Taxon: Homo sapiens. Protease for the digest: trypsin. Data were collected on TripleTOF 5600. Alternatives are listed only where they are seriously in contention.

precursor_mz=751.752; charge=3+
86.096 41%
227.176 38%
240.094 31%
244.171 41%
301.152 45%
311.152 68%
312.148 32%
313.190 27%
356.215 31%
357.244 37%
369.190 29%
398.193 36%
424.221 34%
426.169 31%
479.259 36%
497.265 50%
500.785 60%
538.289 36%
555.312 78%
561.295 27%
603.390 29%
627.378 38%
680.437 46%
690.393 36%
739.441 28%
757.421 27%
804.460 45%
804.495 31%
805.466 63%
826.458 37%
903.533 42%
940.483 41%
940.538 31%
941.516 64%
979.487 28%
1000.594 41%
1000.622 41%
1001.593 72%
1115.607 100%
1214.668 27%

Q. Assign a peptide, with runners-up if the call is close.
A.
#1 LLEAQIASGGVVDPVNSVFLPK - near certain, 99%

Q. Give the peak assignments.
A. [(86.096, "immonium L/I"), (227.176, "b2"), (301.152, "int(VNS)"), (356.215, "b3"), (357.244, "y3"), (500.785, "y9++"), (538.289, "b5-NH3"), (555.312, "b5"), (603.390, "y5"), (739.441, "b7"), (804.460, "y7"), (826.458, "b8"), (903.533, "y8"), (1000.594, "y9"), (1115.607, "y10"), (1214.668, "y11")]

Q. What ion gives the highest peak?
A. m/z 1115.607 represents y10, namely the last 10 residues (DPVNSVFLPK), charge 1+.

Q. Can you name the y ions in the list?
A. y3, y5, y7, y8, y9, y10 and y11.